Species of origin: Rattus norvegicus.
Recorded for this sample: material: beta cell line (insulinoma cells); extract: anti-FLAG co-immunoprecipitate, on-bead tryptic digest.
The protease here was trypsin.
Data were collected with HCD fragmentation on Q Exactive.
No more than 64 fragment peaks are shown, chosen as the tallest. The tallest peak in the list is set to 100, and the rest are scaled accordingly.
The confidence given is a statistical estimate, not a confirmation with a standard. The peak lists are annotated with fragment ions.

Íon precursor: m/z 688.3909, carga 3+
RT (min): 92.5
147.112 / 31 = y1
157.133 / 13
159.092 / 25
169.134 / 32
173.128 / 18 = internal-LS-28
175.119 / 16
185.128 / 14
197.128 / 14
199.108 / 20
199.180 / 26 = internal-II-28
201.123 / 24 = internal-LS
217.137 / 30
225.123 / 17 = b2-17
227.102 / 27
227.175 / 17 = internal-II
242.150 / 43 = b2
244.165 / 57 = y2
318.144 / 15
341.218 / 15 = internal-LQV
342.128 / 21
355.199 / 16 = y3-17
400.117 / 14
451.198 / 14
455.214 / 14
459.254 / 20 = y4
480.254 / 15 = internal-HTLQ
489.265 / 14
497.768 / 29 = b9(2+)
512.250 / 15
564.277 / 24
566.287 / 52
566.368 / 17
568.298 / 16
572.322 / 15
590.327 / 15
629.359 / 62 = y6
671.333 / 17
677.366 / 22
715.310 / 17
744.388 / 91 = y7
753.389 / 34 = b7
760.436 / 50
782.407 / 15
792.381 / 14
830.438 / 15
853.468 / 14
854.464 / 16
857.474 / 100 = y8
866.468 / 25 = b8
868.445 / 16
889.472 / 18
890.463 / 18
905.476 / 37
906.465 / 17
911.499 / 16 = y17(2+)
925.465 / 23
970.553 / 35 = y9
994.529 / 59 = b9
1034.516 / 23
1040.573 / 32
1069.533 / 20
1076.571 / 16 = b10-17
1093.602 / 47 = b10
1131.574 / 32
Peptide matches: {"LQTTAHTLQVIIDGLSQPK": 0.99}
Modified residues: none
Elemental formula: C91H155N25O29
Taxon: Rattus norvegicus
Measured neutral mass: 2062.151 Da
Order taken from the database: L1-Q2, T3-T7, G14-L15, S16-Q17